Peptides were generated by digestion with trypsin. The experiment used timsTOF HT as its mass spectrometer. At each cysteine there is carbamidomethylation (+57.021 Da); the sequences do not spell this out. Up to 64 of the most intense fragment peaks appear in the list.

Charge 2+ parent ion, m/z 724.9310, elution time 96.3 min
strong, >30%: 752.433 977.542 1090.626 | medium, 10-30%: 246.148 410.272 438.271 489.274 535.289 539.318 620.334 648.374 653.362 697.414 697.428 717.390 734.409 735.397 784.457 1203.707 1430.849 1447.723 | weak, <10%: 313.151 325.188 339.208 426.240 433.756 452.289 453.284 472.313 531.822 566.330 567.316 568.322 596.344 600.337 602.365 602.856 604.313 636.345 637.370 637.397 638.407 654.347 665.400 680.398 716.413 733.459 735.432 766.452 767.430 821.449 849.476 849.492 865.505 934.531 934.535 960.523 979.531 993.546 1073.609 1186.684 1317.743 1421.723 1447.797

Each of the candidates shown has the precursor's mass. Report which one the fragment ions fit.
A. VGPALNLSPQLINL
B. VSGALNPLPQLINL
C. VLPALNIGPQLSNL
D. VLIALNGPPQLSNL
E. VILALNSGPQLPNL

It is A, VGPALNLSPQLINL. Ion types: b and y; matched: 13 for A, 9 for B, 3 for C, 3 for D and 4 for E.

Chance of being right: 99%
Fragment annotation: [(246.148, "y2"), (313.151, "SPQ internal"), (325.188, "b4"), (438.271, "b5"), (452.289, "PQLI internal"), (472.313, "y4"), (535.289, "b6-NH3"), (566.330, "PQLIN internal"), (596.344, "PALNLS internal"), (648.374, "b7-NH3"), (665.400, "b7"), (680.398, "y6-NH3"), (697.428, "y6"), (716.413, "prec-NH3++"), (734.409, "b8-H2O"), (735.397, "b8-NH3"), (752.433, "b8"), (766.452, "y7-H2O"), (767.430, "y7-NH3"), (784.457, "y7"), (849.476, "b9"), (960.523, "b10-NH3"), (977.542, "b10"), (1073.609, "b11-NH3"), (1090.626, "b11"), (1186.684, "b12-NH3"), (1203.707, "b12"), (1317.743, "b13")]